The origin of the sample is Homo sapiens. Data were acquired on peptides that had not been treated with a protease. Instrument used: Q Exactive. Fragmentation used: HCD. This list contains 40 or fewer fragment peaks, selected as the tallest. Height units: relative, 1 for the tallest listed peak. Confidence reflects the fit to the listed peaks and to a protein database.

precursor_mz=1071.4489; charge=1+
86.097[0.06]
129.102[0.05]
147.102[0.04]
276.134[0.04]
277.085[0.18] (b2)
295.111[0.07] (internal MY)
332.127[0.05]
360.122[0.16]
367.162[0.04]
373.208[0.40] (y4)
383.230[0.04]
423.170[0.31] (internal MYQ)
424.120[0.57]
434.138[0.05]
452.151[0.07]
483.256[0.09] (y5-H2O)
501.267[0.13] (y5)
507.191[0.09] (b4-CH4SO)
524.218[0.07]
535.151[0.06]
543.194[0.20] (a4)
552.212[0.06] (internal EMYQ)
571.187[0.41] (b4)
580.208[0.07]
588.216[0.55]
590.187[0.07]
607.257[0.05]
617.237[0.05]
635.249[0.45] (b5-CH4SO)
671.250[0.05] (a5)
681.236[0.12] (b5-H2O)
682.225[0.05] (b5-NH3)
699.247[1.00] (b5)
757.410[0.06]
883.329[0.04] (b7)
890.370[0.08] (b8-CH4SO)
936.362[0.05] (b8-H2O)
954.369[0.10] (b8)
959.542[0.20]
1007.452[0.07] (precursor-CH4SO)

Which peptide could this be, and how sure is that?
1. M(ox)EMYQPSAV, probability 98%

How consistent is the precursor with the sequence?
theoretical_mz=1071.4485; error=+0.3 ppm.

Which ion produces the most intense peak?
m/z 699.247 is assigned as b5, that is, the first 5 residues (MEMYQ), charge 1+.

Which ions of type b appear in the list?
b2, b4, b5, b7 and b8.